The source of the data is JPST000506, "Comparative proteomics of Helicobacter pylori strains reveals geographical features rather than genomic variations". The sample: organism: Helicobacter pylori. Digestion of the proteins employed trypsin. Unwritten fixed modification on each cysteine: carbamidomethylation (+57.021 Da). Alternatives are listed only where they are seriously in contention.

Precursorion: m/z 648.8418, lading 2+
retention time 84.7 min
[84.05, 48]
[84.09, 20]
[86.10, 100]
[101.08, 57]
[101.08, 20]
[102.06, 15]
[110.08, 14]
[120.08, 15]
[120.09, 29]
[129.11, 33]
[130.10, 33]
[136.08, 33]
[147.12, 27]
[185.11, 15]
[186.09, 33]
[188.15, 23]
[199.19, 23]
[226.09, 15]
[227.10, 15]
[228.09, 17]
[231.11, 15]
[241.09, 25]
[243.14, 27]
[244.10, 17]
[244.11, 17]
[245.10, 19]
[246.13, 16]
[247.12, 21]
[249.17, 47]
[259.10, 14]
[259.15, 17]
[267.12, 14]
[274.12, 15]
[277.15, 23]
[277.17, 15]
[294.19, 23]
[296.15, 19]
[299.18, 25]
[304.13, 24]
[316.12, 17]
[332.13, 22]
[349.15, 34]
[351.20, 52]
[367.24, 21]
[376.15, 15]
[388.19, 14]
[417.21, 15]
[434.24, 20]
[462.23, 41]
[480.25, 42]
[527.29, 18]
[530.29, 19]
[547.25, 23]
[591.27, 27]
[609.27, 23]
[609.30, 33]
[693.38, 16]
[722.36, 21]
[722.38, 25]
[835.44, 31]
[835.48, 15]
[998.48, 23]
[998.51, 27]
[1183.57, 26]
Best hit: LGQYLIEEGFK
Assignment confidence: 99%
Elemental formula: C61H93N13O18 | Precursor error: -5.5 ppm | Intensity explained: 29% | Backbone bonds with an ion: 8 of 10 | Measured neutral mass: 1295.669 Da
Fragment ions:
| m/z | ion |
|---|---|
| 351.20 | y3 |
| 480.25 | y4 |
| 462.23 | b4 |
| 349.15 | int. GQY |
| 609.30 | y5 |
| 835.44 | y7 |
| 591.27 | y5-H2O |
| 998.51 | y8 |
| 1183.57 | y10 |
| 299.18 | b3 |
| 277.15 | y2-NH3 |
| 294.19 | y2 |
| 722.36 | y6 |
| 434.24 | a4 |
| 296.15 | y5-H2O(2+) |
| 120.08 | imm(F) |